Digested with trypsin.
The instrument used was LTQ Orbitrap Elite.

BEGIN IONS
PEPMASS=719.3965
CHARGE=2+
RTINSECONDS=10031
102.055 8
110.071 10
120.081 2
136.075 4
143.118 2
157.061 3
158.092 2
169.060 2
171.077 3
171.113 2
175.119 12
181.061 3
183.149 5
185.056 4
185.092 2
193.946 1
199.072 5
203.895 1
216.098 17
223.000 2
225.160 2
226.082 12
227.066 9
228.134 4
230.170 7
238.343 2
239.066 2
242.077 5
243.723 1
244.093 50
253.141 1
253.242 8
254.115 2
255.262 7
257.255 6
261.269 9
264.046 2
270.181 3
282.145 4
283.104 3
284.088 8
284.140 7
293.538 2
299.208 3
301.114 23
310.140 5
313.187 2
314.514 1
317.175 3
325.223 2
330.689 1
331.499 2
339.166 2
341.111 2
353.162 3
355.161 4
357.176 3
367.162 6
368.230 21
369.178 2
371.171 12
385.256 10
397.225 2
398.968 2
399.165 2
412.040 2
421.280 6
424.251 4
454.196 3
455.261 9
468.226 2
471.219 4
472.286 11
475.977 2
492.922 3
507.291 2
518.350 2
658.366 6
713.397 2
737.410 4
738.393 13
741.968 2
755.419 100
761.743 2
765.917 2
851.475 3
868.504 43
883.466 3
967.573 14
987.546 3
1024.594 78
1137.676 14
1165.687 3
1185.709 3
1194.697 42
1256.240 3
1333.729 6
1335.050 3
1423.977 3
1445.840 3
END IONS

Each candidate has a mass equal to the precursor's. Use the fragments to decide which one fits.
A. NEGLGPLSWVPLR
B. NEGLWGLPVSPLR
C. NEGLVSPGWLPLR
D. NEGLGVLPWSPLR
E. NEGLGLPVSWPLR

Result: D, NEGLGVLPWSPLR. Match counts for b and y ions: 9 for A, 8 for B, 7 for C, 13 for D and 10 for E.

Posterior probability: 0.99
Marked peaks:
* 175.119 = y1
* 385.256 = y3
* 472.286 = y4
* 658.366 = y5
* 755.419 = y6
* 868.504 = y7
* 967.573 = y8
* 1024.594 = y9
* 1137.676 = y10
* 1194.697 = y11
* 244.093 = b2
* 301.114 = b3
* 471.219 = b5
* 158.092 = y1-NH3
* 368.230 = y3-NH3
* 455.261 = y4-NH3
* 737.410 = y6-H2O
* 738.393 = y6-NH3
* 851.475 = y7-NH3
* 226.082 = b2-H2O
* 227.066 = b2-NH3
* 283.104 = b3-H2O
* 284.088 = b3-NH3
* 454.196 = b5-NH3
* 216.098 = a2
* 143.118 = internal GL-CO
* 171.113 = internal GL
* 185.092 = internal SP
* 228.134 = internal GLG
* 270.181 = internal LGV
* 284.140 = internal PW
* 353.162 = internal PWS-H2O
* 357.176 = internal EGLG
* 371.171 = internal PWS
* 397.225 = internal LPW
* 468.226 = internal PWSP
* 102.055 = imm E